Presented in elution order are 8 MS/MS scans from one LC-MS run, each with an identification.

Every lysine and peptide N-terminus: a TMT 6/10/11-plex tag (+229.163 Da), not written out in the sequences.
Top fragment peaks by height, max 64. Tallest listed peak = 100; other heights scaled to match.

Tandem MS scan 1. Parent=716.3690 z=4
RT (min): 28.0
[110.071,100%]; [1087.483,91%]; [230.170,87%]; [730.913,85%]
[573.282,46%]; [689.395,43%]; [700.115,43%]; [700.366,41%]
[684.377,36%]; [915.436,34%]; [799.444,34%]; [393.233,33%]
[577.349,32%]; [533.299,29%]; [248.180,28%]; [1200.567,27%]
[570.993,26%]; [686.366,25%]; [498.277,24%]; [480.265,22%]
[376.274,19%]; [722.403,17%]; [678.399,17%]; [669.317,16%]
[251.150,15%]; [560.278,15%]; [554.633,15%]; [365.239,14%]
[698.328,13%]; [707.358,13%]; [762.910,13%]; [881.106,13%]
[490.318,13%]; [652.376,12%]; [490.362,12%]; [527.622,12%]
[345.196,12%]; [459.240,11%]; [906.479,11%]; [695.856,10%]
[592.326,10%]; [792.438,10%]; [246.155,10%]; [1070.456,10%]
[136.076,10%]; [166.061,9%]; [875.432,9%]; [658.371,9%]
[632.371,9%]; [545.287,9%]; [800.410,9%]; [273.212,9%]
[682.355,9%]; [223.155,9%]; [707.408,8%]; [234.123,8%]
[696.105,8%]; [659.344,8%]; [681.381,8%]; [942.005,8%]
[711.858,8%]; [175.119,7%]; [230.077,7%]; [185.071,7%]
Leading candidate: DNNLNDGDIHM[Oxidation]NKNNTSNK picked at isotope +1
Match probability: 0.99
Marked peaks:
m/z 376.274: y_1
m/z 490.318: y_2
m/z 577.349: y_3
m/z 678.399: y_4
m/z 792.438: y_5
m/z 906.479: y_6
m/z 632.371: y_7^2
m/z 689.395: y_8^2
m/z 762.910: y_9^2
m/z 554.633: y_10^3
m/z 592.326: y_11^3
m/z 345.196: b_1
m/z 459.240: b_2
m/z 573.282: b_3
m/z 686.366: b_4
m/z 800.410: b_5
m/z 915.436: b_6
m/z 1087.483: b_8
m/z 1200.567: b_9
m/z 669.317: b_10^2
m/z 730.913: y_9-64^2
m/z 1070.456: b_8-17
m/z 545.287: a_3
m/z 658.371: a_4
m/z 700.115: prec-64^4
m/z 711.858: prec-17^4
m/z 223.155: int(IH-28)
m/z 230.077: int(ND)
m/z 251.150: int(IH)
m/z 110.071: imm(H)
m/z 230.170: cleaved tag
m/z 700.366: prec-64^4 iso1

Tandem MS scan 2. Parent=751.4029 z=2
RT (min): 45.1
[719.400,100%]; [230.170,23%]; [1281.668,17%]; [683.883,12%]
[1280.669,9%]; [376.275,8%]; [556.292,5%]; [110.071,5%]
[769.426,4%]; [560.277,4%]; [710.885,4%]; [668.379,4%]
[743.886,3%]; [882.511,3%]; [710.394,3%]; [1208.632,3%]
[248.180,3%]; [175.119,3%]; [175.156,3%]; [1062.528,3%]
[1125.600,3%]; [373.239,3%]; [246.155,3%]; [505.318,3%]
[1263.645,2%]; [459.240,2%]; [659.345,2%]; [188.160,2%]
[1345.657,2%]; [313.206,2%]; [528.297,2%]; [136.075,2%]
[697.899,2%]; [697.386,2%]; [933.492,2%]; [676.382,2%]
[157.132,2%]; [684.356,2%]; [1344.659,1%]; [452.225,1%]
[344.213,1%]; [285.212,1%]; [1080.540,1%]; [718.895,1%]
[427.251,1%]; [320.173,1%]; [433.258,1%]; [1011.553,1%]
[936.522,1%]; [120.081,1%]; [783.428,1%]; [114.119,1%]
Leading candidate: M[Oxidation]NELTYEK
Match probability: 0.90
Marked peaks:
m/z 376.275: y_1
m/z 505.318: y_2
m/z 668.379: y_3
m/z 769.426: y_4
m/z 882.511: y_5
m/z 1011.553: y_6
m/z 1125.600: y_7
m/z 427.251: b_2-64
m/z 556.292: b_3-64
m/z 1062.528: b_7-64
m/z 719.400: prec-64^2
m/z 136.075: imm(Y)
m/z 230.170: cleaved tag

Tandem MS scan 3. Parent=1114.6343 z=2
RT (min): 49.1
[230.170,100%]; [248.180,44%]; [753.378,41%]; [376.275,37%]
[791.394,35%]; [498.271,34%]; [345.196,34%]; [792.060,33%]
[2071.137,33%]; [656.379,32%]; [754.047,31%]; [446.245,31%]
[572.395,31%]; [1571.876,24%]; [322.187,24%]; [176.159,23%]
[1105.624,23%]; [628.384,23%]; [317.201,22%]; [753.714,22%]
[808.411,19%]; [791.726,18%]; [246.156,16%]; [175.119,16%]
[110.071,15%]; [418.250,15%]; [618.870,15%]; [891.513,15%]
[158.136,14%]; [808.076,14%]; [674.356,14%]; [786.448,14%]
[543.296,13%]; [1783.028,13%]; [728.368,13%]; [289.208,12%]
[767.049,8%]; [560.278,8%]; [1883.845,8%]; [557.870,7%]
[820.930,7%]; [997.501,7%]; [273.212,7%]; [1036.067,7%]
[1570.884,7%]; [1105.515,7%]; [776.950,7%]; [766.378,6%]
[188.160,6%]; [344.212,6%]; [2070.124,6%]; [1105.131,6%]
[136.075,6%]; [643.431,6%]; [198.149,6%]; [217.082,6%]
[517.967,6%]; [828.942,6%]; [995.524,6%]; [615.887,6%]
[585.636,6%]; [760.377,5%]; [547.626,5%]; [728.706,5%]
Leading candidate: SEPIPEDDKNAPVK picked at isotope +2
Match probability: 0.98
Marked peaks:
m/z 376.275: y_1
m/z 572.395: y_3
m/z 643.431: y_4
m/z 1570.884: y_10
m/z 317.201: b_1
m/z 446.245: b_2
m/z 543.296: b_3
m/z 656.379: b_4
m/z 997.501: b_7
m/z 289.208: a_1
m/z 418.250: a_2
m/z 628.384: a_4
m/z 230.170: cleaved tag
m/z 1571.876: y_10 iso1

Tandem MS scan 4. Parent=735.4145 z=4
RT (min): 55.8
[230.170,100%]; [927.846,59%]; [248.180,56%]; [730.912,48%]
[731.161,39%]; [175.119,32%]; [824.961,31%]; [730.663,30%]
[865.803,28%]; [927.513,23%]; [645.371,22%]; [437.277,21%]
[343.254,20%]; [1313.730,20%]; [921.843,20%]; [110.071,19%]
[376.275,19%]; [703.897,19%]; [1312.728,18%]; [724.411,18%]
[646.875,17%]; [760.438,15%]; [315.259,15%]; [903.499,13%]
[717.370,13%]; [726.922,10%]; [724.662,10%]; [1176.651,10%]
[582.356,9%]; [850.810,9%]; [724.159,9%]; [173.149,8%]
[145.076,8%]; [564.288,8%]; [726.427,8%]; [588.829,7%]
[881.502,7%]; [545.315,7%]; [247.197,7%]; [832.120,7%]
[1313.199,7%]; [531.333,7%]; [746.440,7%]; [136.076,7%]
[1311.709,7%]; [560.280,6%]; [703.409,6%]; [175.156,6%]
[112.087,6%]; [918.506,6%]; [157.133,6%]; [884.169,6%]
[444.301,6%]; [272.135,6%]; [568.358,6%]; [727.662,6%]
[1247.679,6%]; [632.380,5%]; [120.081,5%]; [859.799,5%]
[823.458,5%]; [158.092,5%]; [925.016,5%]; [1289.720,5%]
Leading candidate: ITSTSSKENIELSSEQKVNR picked at isotope +1
Match probability: 0.99
Marked peaks:
m/z 175.119: y_1
m/z 437.277: y_5^2
m/z 545.315: y_7^2
m/z 1176.651: y_8
m/z 588.829: y_8^2
m/z 645.371: y_9^2
m/z 823.458: y_12^2
m/z 1247.679: y_18^2
m/z 832.120: y_18^3
m/z 865.803: y_19^3
m/z 343.254: b_1
m/z 444.301: b_2
m/z 531.333: b_3
m/z 632.380: b_4
m/z 582.356: b_7^2
m/z 646.875: b_8^2
m/z 703.897: b_9^2
m/z 760.438: b_10^2
m/z 824.961: b_11^2
m/z 881.502: b_12^2
m/z 925.016: b_13^2
m/z 850.810: b_17^3
m/z 921.843: b_19^3
m/z 158.092: y_1-17
m/z 272.135: y_2-17
m/z 315.259: a_1
m/z 730.663: prec-18^4
m/z 730.912: prec-17^4
m/z 112.087: imm(R-17)
m/z 230.170: cleaved tag
m/z 731.161: prec-17^4 iso1

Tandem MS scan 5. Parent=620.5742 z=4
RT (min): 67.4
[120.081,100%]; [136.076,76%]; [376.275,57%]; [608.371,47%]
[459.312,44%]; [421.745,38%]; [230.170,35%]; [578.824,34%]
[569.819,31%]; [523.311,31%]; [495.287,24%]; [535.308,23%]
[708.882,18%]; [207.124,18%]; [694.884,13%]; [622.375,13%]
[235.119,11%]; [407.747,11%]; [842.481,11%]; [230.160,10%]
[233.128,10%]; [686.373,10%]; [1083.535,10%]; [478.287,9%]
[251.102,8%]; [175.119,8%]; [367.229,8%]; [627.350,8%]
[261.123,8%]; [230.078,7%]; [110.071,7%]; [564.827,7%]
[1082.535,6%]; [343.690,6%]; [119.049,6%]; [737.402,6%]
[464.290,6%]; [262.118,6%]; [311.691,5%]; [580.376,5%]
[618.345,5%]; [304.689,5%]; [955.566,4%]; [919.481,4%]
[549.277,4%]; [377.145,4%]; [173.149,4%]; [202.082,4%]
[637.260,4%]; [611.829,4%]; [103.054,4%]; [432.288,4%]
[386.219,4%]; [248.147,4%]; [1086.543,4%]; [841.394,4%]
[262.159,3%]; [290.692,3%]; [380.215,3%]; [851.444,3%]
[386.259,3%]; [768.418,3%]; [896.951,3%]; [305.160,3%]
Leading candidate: HQIPHINSPYFNDYM[Oxidation]K picked at isotope +1
Match probability: 0.99
Marked peaks:
m/z 376.275: y_1
m/z 523.311: y_2
m/z 262.159: y_2^2
m/z 686.373: y_3
m/z 343.690: y_3^2
m/z 367.229: b_1
m/z 495.287: b_2
m/z 248.147: b_2^2
m/z 608.371: b_3
m/z 304.689: b_3^2
m/z 842.481: b_5
m/z 421.745: b_5^2
m/z 955.566: b_6
m/z 478.287: b_6^2
m/z 535.308: b_7^2
m/z 578.824: b_8^2
m/z 386.219: b_8^3
m/z 627.350: b_9^2
m/z 708.882: b_10^2
m/z 896.951: b_13^2
m/z 459.312: y_2-64
m/z 230.160: y_2-64^2
m/z 622.375: y_3-64
m/z 311.691: y_3-64^2
m/z 737.402: y_4-64
m/z 851.444: y_5-64
m/z 569.819: b_8-18^2
m/z 618.345: b_9-18^2
m/z 580.376: a_3
m/z 202.082: int(NS)
m/z 207.124: int(PH-28)
m/z 230.078: int(ND)
m/z 233.128: int(PY-28)
m/z 235.119: int(PH)
m/z 261.123: int(PY)
m/z 262.118: int(FN)
m/z 377.145: int(FND)
m/z 549.277: int(PHINS)
m/z 637.260: int(PYFND)
m/z 110.071: imm(H)
m/z 120.081: imm(F)
m/z 136.076: imm(Y)
m/z 230.170: cleaved tag

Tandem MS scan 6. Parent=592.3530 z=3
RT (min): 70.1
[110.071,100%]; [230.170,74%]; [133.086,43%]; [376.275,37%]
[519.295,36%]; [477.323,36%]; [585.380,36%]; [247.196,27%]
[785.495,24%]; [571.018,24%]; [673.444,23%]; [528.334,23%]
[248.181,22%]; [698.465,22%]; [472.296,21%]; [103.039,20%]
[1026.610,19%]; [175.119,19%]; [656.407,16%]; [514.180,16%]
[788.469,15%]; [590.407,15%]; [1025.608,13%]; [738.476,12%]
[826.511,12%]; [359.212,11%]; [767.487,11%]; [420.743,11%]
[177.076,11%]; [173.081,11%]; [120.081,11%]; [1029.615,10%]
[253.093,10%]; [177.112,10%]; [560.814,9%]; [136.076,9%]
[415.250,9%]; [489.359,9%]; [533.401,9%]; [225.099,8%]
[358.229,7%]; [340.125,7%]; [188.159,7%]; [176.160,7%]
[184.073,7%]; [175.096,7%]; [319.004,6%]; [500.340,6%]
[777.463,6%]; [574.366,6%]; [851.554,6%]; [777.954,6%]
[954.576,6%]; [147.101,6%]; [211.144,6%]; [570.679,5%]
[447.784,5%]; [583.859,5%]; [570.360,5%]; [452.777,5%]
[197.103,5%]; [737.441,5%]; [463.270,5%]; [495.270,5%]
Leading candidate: ELLLSHDM[Oxidation]ITK picked at isotope +1
Match probability: 0.90
Marked peaks:
m/z 376.275: y_1
m/z 477.323: y_2
m/z 590.407: y_3
m/z 737.441: y_4
m/z 495.270: y_6^2
m/z 359.212: b_1
m/z 472.296: b_2
m/z 585.380: b_3
m/z 698.465: b_4
m/z 785.495: b_5
m/z 519.295: b_7^2
m/z 673.444: y_4-64
m/z 788.469: y_5-64
m/z 463.270: y_6-64^2
m/z 767.487: b_5-18
m/z 452.777: b_6-18^2
m/z 570.679: prec-64^3
m/z 340.125: int(SHD)
m/z 110.071: imm(H)
m/z 230.170: cleaved tag
m/z 571.018: prec-64^3 iso1

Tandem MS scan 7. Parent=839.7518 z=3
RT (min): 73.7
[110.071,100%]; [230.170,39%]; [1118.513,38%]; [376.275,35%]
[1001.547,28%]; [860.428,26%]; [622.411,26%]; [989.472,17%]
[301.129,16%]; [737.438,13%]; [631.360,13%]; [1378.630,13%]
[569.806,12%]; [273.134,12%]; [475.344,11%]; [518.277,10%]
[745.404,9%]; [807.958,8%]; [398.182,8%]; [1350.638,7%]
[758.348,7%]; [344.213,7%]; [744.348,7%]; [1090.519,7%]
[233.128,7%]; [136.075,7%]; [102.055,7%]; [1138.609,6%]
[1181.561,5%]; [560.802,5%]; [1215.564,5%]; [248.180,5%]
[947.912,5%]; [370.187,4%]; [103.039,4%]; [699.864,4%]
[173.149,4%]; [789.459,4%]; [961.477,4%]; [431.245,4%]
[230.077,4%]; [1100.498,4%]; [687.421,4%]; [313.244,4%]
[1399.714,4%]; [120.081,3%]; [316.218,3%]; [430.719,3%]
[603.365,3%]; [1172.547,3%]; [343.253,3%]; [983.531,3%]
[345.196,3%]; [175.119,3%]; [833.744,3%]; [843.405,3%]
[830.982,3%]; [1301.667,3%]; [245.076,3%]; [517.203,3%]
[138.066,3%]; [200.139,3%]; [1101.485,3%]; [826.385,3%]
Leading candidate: NSSINDEEPYHYTN[Deamidated]FVK picked at isotope +1
Match probability: 0.90
Marked peaks:
m/z 376.275: y_1
m/z 475.344: y_2
m/z 622.411: y_3
m/z 737.438: y_4
m/z 1001.547: y_6
m/z 1138.609: y_7
m/z 569.806: y_7^2
m/z 1301.667: y_8
m/z 699.864: y_9^2
m/z 344.213: b_1
m/z 431.245: b_2
m/z 518.277: b_3
m/z 631.360: b_4
m/z 745.404: b_5
m/z 860.428: b_6
m/z 989.472: b_7
m/z 1118.513: b_8
m/z 1215.564: b_9
m/z 1378.630: b_10
m/z 758.348: b_11^2
m/z 947.912: b_14^2
m/z 983.531: y_6-18
m/z 560.802: y_7-18^2
m/z 843.405: b_6-17
m/z 1100.498: b_8-18
m/z 1101.485: b_8-17
m/z 316.218: a_1
m/z 603.365: a_4
m/z 961.477: a_7
m/z 1090.519: a_8
m/z 1350.638: a_10
m/z 833.744: prec-17^3
m/z 230.077: int(ND)
m/z 245.076: int(DE)
m/z 273.134: int(YH-28)
m/z 301.129: int(YH)
m/z 398.182: int(PYH)
m/z 517.203: int(HYTN[Deamidated])
m/z 102.055: imm(E)
m/z 110.071: imm(H)
m/z 120.081: imm(F)
m/z 136.075: imm(Y)
m/z 230.170: cleaved tag

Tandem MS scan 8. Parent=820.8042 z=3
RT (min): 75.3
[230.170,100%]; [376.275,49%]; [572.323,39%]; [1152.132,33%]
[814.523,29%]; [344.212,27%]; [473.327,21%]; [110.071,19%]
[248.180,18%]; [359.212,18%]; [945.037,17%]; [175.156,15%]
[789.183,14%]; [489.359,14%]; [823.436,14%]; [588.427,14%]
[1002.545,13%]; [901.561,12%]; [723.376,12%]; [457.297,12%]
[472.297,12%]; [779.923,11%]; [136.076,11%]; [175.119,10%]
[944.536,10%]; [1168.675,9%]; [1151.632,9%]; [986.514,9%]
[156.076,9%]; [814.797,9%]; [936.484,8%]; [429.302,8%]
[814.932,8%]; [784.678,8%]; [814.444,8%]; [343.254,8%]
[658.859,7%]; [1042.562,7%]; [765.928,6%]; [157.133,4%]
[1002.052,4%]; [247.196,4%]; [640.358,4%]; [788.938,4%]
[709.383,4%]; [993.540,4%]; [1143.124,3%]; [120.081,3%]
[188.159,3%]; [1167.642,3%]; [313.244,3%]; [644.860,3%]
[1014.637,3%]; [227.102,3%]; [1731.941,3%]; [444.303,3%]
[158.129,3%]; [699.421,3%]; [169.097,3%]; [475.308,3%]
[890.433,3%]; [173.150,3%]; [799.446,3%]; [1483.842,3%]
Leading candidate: NIN[Deamidated]EEKEELSPEVIK picked at isotope +1
Match probability: 0.90
Marked peaks:
m/z 376.275: y_1
m/z 489.359: y_2
m/z 588.427: y_3
m/z 814.523: y_5
m/z 901.561: y_6
m/z 1014.637: y_7
m/z 944.536: y_12^2
m/z 1002.052: y_13^2
m/z 344.212: b_1
m/z 457.297: b_2
m/z 572.323: b_3
m/z 658.859: b_7^2
m/z 723.376: b_8^2
m/z 779.923: b_9^2
m/z 823.436: b_10^2
m/z 936.484: b_12^2
m/z 1042.562: b_14^2
m/z 993.540: y_13-17^2
m/z 429.302: a_2
m/z 814.797: prec-17^3
m/z 227.102: int(PE)
m/z 230.170: cleaved tag
m/z 945.037: y_12^2 iso1
m/z 1002.545: y_13^2 iso1

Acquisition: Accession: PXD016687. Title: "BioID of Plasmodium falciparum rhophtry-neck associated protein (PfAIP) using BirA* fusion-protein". This sample is of Plasmodium falciparum origin. The sample: material: schizont-infected erythrocytes; genotype: PfAIP-2xFKBP-GFP with mCherry-FRB-BirA* ligase; extract: streptavidin enrichment of biotinylated proteins; method: TMT labelling, nanoLC-MS/MS Q Exactive Plus, positive DDA; mixed samples: rapalog-treated and untreated. Protein digestion was performed with trypsin.